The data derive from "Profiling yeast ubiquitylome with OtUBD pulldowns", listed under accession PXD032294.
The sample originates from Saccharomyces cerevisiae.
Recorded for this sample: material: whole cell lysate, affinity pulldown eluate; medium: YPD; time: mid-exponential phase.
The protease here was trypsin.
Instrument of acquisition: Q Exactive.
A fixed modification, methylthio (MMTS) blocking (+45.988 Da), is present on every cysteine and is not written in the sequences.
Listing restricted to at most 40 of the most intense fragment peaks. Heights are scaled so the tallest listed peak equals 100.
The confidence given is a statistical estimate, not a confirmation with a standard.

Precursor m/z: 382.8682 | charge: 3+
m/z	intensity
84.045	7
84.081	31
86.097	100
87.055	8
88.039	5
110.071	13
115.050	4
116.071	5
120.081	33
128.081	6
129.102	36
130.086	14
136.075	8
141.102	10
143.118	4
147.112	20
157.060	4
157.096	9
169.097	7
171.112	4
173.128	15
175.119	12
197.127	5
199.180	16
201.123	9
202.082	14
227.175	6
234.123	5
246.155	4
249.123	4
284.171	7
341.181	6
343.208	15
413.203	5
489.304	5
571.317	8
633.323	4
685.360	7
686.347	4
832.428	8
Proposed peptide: ISNFNSSLHK - confident
Molecular formula: C50H79N15O16
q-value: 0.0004
Species: Saccharomyces cerevisiae
Neutral mass: 1145.583 Da
Order not shown by the fragments: I1-S2, S6-L8
Annotation: 84.081 imm K-NH3 | 86.097 imm L/I | 87.055 imm N | 110.071 imm H | 120.081 imm F | 129.102 y1-H2O | 130.086 y1-NH3 | 147.112 y1 | 173.128 a2 | 201.123 b2 | 202.082 SN internal | 284.171 y2 | 571.317 y5 | 685.360 y6 | 832.428 y7